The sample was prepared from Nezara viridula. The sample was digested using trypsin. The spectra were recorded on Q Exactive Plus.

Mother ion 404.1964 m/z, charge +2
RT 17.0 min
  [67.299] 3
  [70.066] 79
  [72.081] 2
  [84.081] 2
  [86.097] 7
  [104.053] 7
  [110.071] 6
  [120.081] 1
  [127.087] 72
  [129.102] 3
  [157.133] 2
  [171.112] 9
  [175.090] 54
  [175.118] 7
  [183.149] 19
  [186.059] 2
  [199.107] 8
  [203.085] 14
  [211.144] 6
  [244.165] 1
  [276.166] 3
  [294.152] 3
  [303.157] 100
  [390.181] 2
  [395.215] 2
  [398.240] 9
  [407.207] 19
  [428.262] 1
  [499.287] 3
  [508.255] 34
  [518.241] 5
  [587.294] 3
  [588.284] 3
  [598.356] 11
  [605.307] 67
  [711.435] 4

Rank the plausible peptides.
1. AMPTMTR [0.99]

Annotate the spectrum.
m/z 70.066: immonium P
m/z 104.053: immonium M
m/z 171.112: PT-CO internal
m/z 175.090: a2
m/z 175.118: y1
m/z 199.107: PT internal
m/z 203.085: b2
m/z 276.166: y2
m/z 294.152: y5-H2O(2+)
m/z 303.157: y5(2+)
m/z 390.181: y3-NH3
m/z 407.207: y3
m/z 508.255: y4
m/z 587.294: y5-H2O
m/z 588.284: y5-NH3
m/z 605.307: y5

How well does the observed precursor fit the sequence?
Error +0.5 ppm vs. calculated m/z 404.1962.

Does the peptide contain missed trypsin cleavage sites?
Zero missed sites.

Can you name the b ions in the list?
b2.